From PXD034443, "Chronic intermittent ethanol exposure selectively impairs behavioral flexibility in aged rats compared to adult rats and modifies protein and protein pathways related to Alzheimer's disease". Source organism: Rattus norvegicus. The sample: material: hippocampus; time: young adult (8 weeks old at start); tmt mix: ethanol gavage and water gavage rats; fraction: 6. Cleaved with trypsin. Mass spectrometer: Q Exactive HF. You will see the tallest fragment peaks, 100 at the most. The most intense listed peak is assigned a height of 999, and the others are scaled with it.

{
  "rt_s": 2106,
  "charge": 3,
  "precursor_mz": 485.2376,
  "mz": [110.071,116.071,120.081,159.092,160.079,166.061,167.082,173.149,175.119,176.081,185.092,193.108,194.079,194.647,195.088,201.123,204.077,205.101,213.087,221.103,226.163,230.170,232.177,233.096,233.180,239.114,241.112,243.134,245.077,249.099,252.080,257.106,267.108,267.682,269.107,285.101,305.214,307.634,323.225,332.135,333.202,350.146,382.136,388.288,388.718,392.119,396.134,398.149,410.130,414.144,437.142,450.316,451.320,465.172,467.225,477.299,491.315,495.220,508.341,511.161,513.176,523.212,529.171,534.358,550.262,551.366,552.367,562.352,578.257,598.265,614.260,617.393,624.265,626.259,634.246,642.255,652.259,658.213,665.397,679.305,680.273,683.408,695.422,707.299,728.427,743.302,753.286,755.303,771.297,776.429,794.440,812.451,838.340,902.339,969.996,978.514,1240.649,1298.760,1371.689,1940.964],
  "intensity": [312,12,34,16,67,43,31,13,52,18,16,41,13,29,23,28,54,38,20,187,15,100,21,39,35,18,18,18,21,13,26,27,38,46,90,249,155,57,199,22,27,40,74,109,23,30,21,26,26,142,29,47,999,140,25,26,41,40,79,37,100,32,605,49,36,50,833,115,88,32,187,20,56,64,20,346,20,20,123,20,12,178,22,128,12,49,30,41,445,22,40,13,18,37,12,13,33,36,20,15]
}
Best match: M[Oxidation]HEDIEMTK[TMTpro] (98%)
PTMs: oxidation on M1 and a TMTpro tag on K9 | Theoretical neutral mass: 1452.6913 Da | Precursor error: -0.3 ppm | Matched intensity: 71% | Stretches of unproven order: M1-H2
Fragment matches:
451.320 y1
552.367 y2
529.171 b4
771.297 b6
642.255 b5
110.071 imm H
285.101 b2
221.103 b2-CH4SO
614.260 a5
683.408 y3
305.214 cleaved tag
414.144 b3
465.172 b4-CH4SO
707.299 b6-CH4SO
665.397 y3-H2O
578.257 b5-CH4SO
382.136 int(HED)
743.302 a6
534.358 y2-H2O
267.682 y2-H2O^2
794.440 y4-H2O
350.146 b3-CH4SO
495.220 int(HEDI)
233.096 int(MT)
205.101 int(MT-CO)
267.108 int(HE)
902.339 b7
511.161 b4-H2O
753.286 b6-H2O
257.106 a2
333.202 y3-H2O^2
245.077 int(ED)
396.134 b3-H2O
838.340 b7-CH4SO
243.134 int(IE)
239.114 int(HE-CO)
226.163 y1^2
812.451 y4
249.099 int(HE-H2O)